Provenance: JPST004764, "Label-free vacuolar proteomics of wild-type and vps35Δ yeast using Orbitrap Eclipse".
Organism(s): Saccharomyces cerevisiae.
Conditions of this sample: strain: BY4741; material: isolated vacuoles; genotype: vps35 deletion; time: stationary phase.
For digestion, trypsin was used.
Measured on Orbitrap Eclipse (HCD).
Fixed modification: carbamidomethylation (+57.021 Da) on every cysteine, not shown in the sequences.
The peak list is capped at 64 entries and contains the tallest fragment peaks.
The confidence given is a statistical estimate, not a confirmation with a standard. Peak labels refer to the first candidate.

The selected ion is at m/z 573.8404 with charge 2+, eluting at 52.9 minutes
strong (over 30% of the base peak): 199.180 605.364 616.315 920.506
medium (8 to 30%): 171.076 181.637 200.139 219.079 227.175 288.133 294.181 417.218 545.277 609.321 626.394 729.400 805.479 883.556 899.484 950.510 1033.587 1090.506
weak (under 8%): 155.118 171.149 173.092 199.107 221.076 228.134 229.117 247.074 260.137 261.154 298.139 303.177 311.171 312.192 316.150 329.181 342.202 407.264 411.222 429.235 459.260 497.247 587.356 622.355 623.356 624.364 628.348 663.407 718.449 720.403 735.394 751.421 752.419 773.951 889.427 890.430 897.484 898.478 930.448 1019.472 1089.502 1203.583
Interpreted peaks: 294.18 = y(2); 407.26 = y(3); 605.36 = y(5); 718.45 = y(6); 805.48 = y(7); 920.51 = y(8); 1033.59 = y(9); 227.18 = b(2); 342.20 = b(3); 429.24 = b(4); 587.36 = y(5)-H2O; 411.22 = b(4)-H2O; 199.18 = a(2); 199.11 = internal-PT; 229.12 = internal-ID; 298.14 = internal-IDS-H2O; 312.19 = internal-IPT; 316.15 = internal-IDS; 459.26 = internal-PTIF
Peptide: IIDSIPTIFK
How sure: near certain
Modifications: none; Chemical formula: C55H91N11O15; Theoretical neutral mass: 1145.6696 Da; Precursor error: -2.9 ppm; Intensity explained: 51%; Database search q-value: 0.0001; From protein: Protein FMP27, mitochondrial (FMP27, Q06179); Protein's organism: Saccharomyces cerevisiae; Observed mass: 1145.666 Da; Residues whose order the peaks leave open: P6-T7, F9-K10